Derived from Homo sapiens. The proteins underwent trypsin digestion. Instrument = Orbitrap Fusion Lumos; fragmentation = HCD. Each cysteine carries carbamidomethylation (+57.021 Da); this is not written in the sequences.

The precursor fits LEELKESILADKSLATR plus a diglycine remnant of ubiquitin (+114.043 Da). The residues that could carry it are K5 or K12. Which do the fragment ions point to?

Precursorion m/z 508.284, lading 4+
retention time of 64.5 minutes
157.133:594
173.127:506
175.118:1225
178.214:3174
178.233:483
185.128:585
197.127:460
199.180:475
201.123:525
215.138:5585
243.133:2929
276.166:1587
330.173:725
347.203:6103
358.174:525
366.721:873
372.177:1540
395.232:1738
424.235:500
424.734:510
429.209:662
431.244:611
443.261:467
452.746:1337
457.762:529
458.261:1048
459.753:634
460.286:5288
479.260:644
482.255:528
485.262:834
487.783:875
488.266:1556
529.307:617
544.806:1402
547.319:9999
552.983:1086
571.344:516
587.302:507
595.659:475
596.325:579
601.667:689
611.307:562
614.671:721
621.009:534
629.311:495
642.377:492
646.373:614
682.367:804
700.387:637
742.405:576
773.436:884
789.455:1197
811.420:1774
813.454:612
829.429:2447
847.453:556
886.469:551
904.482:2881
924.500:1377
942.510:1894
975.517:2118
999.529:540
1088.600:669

The signal assigned to b7 at 829.429, y7 at 904.482 and y8 at 975.517 is compatible with K12 and not with K5. The peptide is LEELKESILADK[GG]SLATR, with the modification on K12.

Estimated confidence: near certain
Interpreted peaks: 175.118: y1, 276.166: y2, 347.203: y3, 460.286: y4, 547.319: y5, 789.455: y6, 395.232: y6++, 904.482: y7, 452.746: y7++, 975.517: y8, 488.266: y8++, 1088.600: y9, 544.806: y9++, 773.436: y13++, 243.133: b2, 372.177: b3, 485.262: b4, 742.405: b6, 829.429: b7, 942.510: b8, 330.173: y3-NH3, 443.261: y4-NH3, 529.307: y5-H2O, 886.469: y7-H2O, 479.260: y8-H2O++, 700.387: y12-H2O++, 596.325: b5-NH3, 811.420: b7-H2O, 924.500: b8-H2O, 215.138: a2, 157.133: int. LA-CO, 173.127: int. SI-CO, 185.128: int. LA, 201.123: int. SI, 358.174: int. DK[GG], 429.209: int. ADK[GG], 458.261: int. LKES